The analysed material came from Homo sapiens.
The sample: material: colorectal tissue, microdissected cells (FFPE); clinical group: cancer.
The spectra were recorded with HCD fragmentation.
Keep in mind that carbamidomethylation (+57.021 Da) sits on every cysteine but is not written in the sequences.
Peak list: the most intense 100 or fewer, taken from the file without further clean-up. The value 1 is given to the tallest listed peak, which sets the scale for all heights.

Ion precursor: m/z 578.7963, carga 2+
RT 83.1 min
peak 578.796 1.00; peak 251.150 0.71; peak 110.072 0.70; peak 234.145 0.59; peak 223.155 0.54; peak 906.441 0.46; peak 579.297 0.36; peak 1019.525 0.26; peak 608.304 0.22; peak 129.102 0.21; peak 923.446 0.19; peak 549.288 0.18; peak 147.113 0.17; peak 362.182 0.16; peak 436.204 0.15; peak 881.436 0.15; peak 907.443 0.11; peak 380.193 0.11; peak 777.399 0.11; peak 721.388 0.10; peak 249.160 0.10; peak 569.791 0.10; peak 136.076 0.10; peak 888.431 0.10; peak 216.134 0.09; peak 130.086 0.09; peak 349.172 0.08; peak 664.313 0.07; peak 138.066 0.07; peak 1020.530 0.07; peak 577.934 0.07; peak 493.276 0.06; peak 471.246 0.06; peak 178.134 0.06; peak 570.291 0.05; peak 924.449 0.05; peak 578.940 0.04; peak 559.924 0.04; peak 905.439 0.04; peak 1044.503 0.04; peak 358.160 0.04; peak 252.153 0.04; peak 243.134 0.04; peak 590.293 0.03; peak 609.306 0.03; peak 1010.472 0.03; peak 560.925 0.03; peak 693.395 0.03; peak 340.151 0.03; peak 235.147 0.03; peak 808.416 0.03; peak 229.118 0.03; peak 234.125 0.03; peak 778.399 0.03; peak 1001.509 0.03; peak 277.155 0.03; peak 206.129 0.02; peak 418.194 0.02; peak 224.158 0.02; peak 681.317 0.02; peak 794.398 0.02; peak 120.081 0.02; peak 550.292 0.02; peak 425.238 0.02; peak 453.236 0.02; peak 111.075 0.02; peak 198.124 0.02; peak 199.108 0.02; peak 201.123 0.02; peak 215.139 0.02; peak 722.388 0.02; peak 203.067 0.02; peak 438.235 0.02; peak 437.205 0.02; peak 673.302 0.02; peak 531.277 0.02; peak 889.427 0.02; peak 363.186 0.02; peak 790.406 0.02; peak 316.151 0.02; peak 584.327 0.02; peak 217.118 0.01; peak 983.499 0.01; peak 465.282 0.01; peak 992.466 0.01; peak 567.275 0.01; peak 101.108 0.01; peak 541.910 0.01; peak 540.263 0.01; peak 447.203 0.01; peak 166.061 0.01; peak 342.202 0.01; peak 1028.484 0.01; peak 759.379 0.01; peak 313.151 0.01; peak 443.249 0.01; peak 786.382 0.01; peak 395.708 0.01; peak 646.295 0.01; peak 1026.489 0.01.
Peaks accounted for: 101.108 = imm. K | 110.072 = imm. H | 111.075 = imm. H M+1 | 129.102 = y1-H2O | 130.086 = y1-NH3 | 147.113 = y1 | 201.123 = internal IS | 203.067 = internal SD | 215.139 = internal LE-CO | 216.134 = y2-H2O | 217.118 = y2-NH3 | 223.155 = a2 | 224.158 = a2 M+1 | 229.118 = internal LD | 234.145 = y2 | 235.147 = y2 M+1 | 243.134 = internal LE | 251.150 = b2 | 252.153 = b2 M+1 | 316.151 = internal DIS | 340.151 = internal ELD-H2O | 342.202 = internal LDI | 349.172 = y3 | 358.160 = internal ELD | 362.182 = b3-H2O | 363.186 = b3-H2O M+1 | 380.193 = b3 | 395.708 = b7-H2O++ | 418.194 = y4-H2O | 436.204 = y4 | 437.205 = y4 M+1 | 465.282 = a4 | 471.246 = internal LELD | 493.276 = b4 | 531.277 = y5-H2O | 549.288 = y5 | 550.292 = y5 M+1 | 569.791 = prec-H2O++ | 570.291 = prec-H2O++ M+1 | 578.796 = prec++ | 579.297 = prec++ M+1 | 590.293 = b5-H2O | 608.304 = b5 | 609.306 = b5 M+1 | 664.313 = y6 | 693.395 = a6 | 721.388 = b6 | 722.388 = b6 M+1 | 777.399 = y7 | 778.399 = y7 M+1 | 790.406 = b7-H2O | 808.416 = b7 | 888.431 = y8-H2O | 889.427 = y8-H2O M+1 | 905.439 = b8-H2O | 906.441 = y8 | 907.443 = y8 M+1 | 923.446 = b8 | 924.449 = b8 M+1 | 992.466 = b9-H2O | 1001.509 = y9-H2O | 1010.472 = b9 | 1019.525 = y9 | 1020.530 = y9 M+1
Top hit: HLELDISDSK [almost certain, 99%]
Modifications: none | Precursor mass error: +0.8 ppm | Intensity explained: 87% | Bonds covered: 9 of 9 | Protein match: NADPH--cytochrome P450 reductase (POR, P16435) | Protein positions: 302-311 | Taxon: Homo sapiens